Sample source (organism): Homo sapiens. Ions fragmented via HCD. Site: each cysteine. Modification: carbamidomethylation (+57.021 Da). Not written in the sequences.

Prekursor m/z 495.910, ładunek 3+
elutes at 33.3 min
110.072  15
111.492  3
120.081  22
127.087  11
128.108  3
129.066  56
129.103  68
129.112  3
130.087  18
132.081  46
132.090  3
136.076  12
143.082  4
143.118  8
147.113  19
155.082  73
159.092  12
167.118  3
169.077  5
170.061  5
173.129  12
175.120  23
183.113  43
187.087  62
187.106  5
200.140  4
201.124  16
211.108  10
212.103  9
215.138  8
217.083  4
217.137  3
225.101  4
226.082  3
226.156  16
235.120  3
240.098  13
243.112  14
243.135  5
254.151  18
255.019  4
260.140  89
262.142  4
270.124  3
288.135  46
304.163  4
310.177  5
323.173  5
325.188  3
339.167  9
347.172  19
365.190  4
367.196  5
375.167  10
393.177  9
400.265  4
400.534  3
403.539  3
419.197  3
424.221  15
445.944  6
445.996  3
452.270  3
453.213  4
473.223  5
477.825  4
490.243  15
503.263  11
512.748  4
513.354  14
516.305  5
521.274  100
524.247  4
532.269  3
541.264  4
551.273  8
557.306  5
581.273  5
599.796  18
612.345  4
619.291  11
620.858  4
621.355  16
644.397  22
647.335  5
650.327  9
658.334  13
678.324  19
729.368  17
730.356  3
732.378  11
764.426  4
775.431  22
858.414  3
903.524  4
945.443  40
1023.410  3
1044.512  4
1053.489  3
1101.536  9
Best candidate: TWPGVSEAHPGGYK
P(correct): 95%
Calculated mass: 1484.7048 Da
Matched intensity: 42%
Cleavages seen: 12 of 13
Protein match: Fibroleukin (FGL2, Q14314)
Location: 409-422
Species: Homo sapiens
Precursor neutral mass: 1484.708 Da
Fragment annotation:
110.072: Imm-H
129.103: y1-18
130.087: y1-17
136.076: Imm-Y
147.113: y1
159.092: Imm-W
212.103: int PGG
254.151: int PGV
260.140: a2
270.124: b2-18
288.135: b2
310.177: y2
365.190: y7^2
367.196: y3
375.167: int PGGY
424.221: y4
473.223: y9^2
521.274: y5
541.264: int PGVSEA
551.273: y11^2
599.796: y12^2
658.334: y6
729.368: y7
858.414: y8
945.443: y9
1044.512: y10
1101.536: y11